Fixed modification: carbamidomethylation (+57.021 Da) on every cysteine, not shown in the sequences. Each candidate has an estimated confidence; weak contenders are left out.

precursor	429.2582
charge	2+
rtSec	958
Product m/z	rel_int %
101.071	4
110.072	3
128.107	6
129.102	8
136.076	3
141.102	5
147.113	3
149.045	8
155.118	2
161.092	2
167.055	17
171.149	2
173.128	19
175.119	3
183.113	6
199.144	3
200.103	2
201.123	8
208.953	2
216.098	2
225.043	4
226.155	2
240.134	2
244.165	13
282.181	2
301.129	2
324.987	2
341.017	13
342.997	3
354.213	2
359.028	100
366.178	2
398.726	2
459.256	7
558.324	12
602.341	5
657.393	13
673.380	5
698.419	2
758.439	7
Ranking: none found
Neutral mass: 856.502 Da

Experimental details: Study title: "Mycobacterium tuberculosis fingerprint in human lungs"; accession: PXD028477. Species listed for the study: Homo sapiens and Mycobacterium tuberculosis H37Rv. The peptides come from proteins digested with trypsin. Instrument = Q Exactive HF-X.